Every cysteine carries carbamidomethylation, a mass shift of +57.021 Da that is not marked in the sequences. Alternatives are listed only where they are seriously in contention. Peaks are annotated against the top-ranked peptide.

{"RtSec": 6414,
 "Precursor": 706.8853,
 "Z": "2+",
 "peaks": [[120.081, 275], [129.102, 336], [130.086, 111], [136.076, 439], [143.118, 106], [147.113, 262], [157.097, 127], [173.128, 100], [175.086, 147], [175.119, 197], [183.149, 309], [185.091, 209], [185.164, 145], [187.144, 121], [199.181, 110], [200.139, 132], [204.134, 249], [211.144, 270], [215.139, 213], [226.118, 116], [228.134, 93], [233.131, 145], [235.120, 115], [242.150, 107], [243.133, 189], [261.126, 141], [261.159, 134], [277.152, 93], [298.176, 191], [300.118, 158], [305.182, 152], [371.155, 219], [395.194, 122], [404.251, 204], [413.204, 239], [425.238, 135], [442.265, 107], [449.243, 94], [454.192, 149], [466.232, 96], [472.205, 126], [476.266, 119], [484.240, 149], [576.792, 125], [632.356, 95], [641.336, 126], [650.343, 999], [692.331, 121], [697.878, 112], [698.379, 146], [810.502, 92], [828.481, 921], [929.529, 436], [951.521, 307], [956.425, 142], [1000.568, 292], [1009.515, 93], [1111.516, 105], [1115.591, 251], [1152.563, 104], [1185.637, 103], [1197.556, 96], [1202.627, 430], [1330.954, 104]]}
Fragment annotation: y1 +K 147.113; y2 +G 204.134; y3 +T 305.182; y4 +V 404.251; y6 +LD 632.356; y8 +PV 828.481; y9 +T 929.529; y10 +A 1000.568; y11 +D 1115.591; y12 +S 1202.627; y13(2+) +P 650.343; b2 +LP 211.144; b3 +S 298.176; b4 +D 413.204; b5 +A 484.240; b10 1009.515; y1-18 129.102; y1-17 130.086; y13-18(2+) 641.336; b4-18 395.194; b5-18 466.232; a2 183.149; parent-18(2+) 697.878; int. PS-28 157.097; int. PS 185.091; int. PSD 300.118; int. PSDA 371.155; int. PVLD 425.238; int. PSDAT 472.205; parent-18(2+) M+1 698.379
Peptide: LPSDATPVLDVTGK, firm
Elemental formula: C62H105N15O22
Intensity explained: 61%
Backbone bonds with an ion: 11 of 13
Residues whose order the peaks leave open: P7-V8, L9-D10

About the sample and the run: Label-free metaproteomics of stool microbes from healthy volunteers and ulcerative colitis patients, run in parallel with 16S rRNA sequencing, to find proteins differing between the groups. A subset of samples was also enriched with a biotinylated fluorophosphonate probe to profile active serine hydrolases. Recorded for this sample: organism: human gut microbiota; material: fecal microbes (stool). Peptides were produced with trypsin as the protease. The mass spectrometer used was Orbitrap Fusion, with HCD as the fragmentation method.